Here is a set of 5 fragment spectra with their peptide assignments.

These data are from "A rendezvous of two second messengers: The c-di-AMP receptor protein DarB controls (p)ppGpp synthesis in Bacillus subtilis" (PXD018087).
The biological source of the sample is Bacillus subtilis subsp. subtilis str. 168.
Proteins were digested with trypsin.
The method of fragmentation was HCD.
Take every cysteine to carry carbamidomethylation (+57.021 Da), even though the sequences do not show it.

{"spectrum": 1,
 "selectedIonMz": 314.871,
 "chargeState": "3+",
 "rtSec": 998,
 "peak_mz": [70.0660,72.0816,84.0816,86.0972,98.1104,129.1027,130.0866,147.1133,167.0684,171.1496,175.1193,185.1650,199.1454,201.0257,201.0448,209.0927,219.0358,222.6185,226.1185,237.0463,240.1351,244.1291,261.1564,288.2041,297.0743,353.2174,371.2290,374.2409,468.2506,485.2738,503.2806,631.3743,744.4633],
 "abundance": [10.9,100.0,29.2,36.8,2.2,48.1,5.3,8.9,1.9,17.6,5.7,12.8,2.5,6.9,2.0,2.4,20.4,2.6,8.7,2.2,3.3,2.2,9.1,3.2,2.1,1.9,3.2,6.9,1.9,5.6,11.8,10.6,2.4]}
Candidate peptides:
#1 VVLKELNK (confidence 99%)
Organism: Bacillus subtilis
Labelled peaks:
147.1133 y1
261.1564 y2
374.2409 y3
503.2806 y4
631.3743 y5
744.4633 y6
199.1454 b2
129.1027 y1-18
130.0866 y1-17
244.1291 y2-17
485.2738 y4-18
171.1496 a2
353.2174 int. LKE-18
371.2290 int. LKE
72.0816 immonium V
84.0816 immonium K-17
86.0972 immonium L/I

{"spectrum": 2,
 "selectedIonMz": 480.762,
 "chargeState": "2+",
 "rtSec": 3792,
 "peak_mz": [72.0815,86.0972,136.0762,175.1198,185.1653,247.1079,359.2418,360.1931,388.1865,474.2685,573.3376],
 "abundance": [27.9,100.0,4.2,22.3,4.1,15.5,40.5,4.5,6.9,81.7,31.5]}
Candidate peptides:
#1 (-17.03)-QYLVDALR (confidence 99%)
Organism: Bacillus subtilis
Labelled peaks:
175.1198 y1
359.2418 y3
474.2685 y4
573.3376 y5
388.1865 b3
247.1079 a2
360.1931 a3
72.0815 immonium V
86.0972 immonium L/I
136.0762 immonium Y

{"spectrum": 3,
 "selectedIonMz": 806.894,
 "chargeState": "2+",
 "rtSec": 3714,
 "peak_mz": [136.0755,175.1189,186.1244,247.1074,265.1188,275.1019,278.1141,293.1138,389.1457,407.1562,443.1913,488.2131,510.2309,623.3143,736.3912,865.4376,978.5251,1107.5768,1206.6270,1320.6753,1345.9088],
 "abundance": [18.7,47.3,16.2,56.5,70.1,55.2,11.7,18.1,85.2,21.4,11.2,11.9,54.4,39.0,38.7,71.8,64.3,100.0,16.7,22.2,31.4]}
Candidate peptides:
#1 EYNVEIEILGYDR (confidence 90%)
Organism: Bacillus subtilis
Labelled peaks:
175.1189 y1
510.2309 y4
623.3143 y5
736.3912 y6
865.4376 y7
978.5251 y8
1107.5768 y9
1206.6270 y10
1320.6753 y11
293.1138 b2
407.1562 b3
275.1019 b2-18
389.1457 b3-18
488.2131 b4-18
265.1188 a2
278.1141 int. YN
136.0755 immonium Y

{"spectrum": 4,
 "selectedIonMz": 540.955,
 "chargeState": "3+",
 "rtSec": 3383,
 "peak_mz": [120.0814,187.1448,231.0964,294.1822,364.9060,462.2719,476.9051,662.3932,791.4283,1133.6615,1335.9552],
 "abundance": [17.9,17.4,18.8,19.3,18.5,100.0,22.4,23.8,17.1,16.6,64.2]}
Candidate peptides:
#1 TEASGGITLESLPAFK (confidence 90%)
Organism: Bacillus subtilis
Labelled peaks:
294.1822 y2
462.2719 y4
662.3932 y6
791.4283 y7
231.0964 b2
120.0814 immonium F

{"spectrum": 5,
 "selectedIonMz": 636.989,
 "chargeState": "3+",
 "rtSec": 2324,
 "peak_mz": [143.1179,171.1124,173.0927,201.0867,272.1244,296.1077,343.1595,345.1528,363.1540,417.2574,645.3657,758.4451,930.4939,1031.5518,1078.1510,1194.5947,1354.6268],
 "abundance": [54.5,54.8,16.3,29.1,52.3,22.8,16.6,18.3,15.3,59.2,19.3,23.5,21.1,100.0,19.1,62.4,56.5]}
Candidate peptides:
#1 VAEAAICYTGDILDKNR (confidence 99%)
Organism: Bacillus subtilis
Labelled peaks:
417.2574 y3
645.3657 y5
758.4451 y6
930.4939 y8
1031.5518 y9
1194.5947 y10
1354.6268 y11
171.1124 b2
143.1179 a2
173.0927 int. AE-28
201.0867 int. AE
272.1244 int. AEA
343.1595 int. AEAA